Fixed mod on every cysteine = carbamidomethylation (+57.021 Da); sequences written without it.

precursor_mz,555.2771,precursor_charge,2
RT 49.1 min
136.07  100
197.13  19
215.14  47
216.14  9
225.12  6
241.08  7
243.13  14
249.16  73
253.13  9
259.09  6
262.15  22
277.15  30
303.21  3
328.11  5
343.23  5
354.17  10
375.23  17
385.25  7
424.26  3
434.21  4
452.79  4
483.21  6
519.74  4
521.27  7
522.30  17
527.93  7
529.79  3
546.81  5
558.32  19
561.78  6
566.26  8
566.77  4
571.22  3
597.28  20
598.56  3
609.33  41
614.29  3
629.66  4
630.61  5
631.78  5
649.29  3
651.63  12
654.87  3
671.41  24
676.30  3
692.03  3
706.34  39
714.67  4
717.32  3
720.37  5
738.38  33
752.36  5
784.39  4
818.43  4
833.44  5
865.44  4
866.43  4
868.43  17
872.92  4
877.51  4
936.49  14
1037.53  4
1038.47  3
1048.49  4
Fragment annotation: 262.15 = y2, 375.23 = y3, 522.30 = y4, 609.33 = y5, 738.38 = y6, 434.21 = y7++, 243.13 = b2, 720.37 = y6-H2O, 225.12 = b2-H2O, 354.17 = b3-H2O, 483.21 = b4-H2O, 717.32 = b6-H2O, 215.14 = a2
Best hit: ELEESFISR, 99%
Mods: none
Calculated monoisotopic mass: 1108.5401 Da
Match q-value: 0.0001
Precursor neutral mass: 1108.540 Da

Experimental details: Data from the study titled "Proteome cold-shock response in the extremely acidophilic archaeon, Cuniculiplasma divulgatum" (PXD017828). Source species: Cuniculiplasma divulgatum. The study asks how the acidophilic archaeon Cuniculiplasma divulgatum responds to a short cold shock. Triplicate exponential cultures grown at 37 °C were split; one half was placed at 0 °C for 3 h while the other half stayed at 37 °C, and intracellular proteomes were compared by label-free quantification. The sample: strain: S5 (JCM 30642T); material: cells; medium: modified DSMZ medium 88. Digestion protease: trypsin.